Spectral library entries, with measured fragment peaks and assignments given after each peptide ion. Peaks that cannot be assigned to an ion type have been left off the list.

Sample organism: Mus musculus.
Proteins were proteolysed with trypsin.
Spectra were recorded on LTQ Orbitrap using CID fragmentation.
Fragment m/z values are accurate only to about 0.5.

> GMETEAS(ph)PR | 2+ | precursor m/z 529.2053
• 175.12=5 "y1"
• 272.13=3 "y2"
• 480.50=100 "prec-H3PO4²⁺"
• 520.37=30 "prec-H2O²⁺"
• 548.20=4 "b5"
Match confidence: strong

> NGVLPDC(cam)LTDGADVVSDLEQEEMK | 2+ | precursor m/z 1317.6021
• 646.34=6 "y5-H2O"
• 793.44=6 "y6"
• 906.44=8 "y7"
• 907.51=5 "y7 iso1"
• 1021.45=12 "y8"
• 1085.55=22 "b10"
• 1108.29=49 "y9"
• 1116.83=11 "y20-H2O²⁺"
• 1126.15=100 "y20²⁺"
• 1182.47=48 "y21²⁺"
• 1207.44=19 "y10"
• 1300.44=10 "a13"
• 1306.46=10 "y11"
• 1409.47=8 "b14-H2O"
• 1421.62=20 "y12"
• 1422.54=8 "y12 iso1"
• 1427.54=8 "b14"
• 1428.45=4 "b14 iso1"
• 1549.33=46 "y14"
• 1664.56=7 "y15"
• 1765.58=7 "y16"
Match confidence: very strong